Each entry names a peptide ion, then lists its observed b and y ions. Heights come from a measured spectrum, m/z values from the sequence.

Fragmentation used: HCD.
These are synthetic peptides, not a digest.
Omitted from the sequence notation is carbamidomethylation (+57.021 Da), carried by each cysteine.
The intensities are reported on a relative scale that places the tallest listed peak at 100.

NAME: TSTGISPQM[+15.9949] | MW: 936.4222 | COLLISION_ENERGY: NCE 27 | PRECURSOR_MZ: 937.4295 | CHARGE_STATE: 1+
M/Z & Abundance & assignment \\
294.112 & 5.00 & y_2+ \\
347.156 & 1.00 & b_4+ \\
391.165 & 100.00 & y_3+ \\
460.240 & 1.00 & b_5+ \\
478.197 & 39.99 & y_4+ \\
547.272 & 3.00 & b_6+ \\
648.302 & 2.00 & y_6+ \\
749.350 & 4.00 & y_7+ \\
772.384 & 2.00 & b_8+ \\
$$$$

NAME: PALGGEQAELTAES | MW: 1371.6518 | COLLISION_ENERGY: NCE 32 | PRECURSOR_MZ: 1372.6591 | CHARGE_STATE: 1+
M/Z & Abundance & assignment \\
169.097 & 33.01 & b_2+ \\
235.092 & 2.00 & y_2+ \\
282.181 & 31.01 & b_3+ \\
339.203 & 17.00 & b_4+ \\
396.224 & 15.00 & b_5+ \\
525.267 & 77.00 & b_6+ \\
653.325 & 72.02 & b_7+ \\
724.362 & 64.01 & b_8+ \\
853.405 & 100.00 & b_9+ \\
966.489 & 37.01 & b_10+ \\
1067.537 & 11.00 & b_11+ \\
1138.574 & 5.00 & b_12+ \\
1267.616 & 4.00 & b_13+ \\
$$$$

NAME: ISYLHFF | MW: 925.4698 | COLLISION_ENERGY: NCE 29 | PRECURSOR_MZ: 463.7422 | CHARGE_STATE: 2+
M/Z & Abundance & assignment \\
166.086 & 4.00 & y_1+ \\
201.123 & 27.00 & b_2+ \\
313.155 & 13.00 & y_2+ \\
363.684 & 4.00 & y_5++ \\
364.187 & 5.00 & b_3+ \\
450.214 & 100.00 & y_3+ \\
563.298 & 23.00 & y_4+ \\
614.330 & 2.00 & b_5+ \\
726.361 & 28.00 & y_5+ \\
813.393 & 95.02 & y_6+ \\
$$$$

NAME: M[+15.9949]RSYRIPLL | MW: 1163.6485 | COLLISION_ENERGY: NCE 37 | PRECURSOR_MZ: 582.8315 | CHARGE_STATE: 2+
M/Z & Abundance & assignment \\
132.102 & 13.49 & y_1+ \\
245.186 & 19.10 & y_2+ \\
304.144 & 4.50 & b_2+ \\
342.239 & 49.44 & y_3+ \\
355.674 & 37.08 & b_5++ \\
412.216 & 3.37 & b_6++ \\
455.323 & 6.74 & y_4+ \\
509.314 & 37.08 & y_8++ \\
517.284 & 10.11 & b_8++ \\
611.424 & 7.87 & y_5+ \\
774.487 & 22.47 & y_6+ \\
861.519 & 100.00 & y_7+ \\
$$$$

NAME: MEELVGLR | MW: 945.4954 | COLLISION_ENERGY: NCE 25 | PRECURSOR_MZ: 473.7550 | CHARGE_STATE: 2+
M/Z & Abundance & assignment \\
175.119 & 4.00 & y_1+ \\
261.090 & 52.00 & b_2+ \\
288.203 & 1.00 & y_2+ \\
345.224 & 34.01 & y_3+ \\
390.133 & 24.00 & b_3+ \\
444.293 & 36.01 & y_4+ \\
503.217 & 10.00 & b_4+ \\
557.377 & 31.01 & y_5+ \\
602.285 & 3.00 & b_5+ \\
686.420 & 100.00 & y_6+ \\
815.462 & 45.00 & y_7+ \\
$$$$